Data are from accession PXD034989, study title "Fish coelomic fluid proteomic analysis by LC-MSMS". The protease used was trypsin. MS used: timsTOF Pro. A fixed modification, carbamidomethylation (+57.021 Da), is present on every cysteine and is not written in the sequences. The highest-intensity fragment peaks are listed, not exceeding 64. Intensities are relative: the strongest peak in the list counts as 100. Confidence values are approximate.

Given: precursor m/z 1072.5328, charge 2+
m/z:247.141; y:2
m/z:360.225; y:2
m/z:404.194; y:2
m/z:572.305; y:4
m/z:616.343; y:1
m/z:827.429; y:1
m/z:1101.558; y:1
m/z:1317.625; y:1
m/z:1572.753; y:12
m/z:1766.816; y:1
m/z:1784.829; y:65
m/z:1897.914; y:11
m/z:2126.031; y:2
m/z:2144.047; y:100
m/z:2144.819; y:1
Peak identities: b2 (247.14), b3 (360.23), y3 (404.19), b5 (572.31), y5 (616.34), b8 (827.43), y10 (1101.56), y12 (1317.63), y15 (1572.75), y17-H2O (1766.82), y17 (1784.83), y18 (1897.91), precursor (2144.05)
Putative IDs: {"VFIPDPGTSEGGEELLVCPK": "fairly high, 90%"}
Formula: C95H150N22O32S
Intensity explained: 98%
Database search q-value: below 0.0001
From protein: trypsin (cfi, A0A8D0DBK5)
Residues: 446-465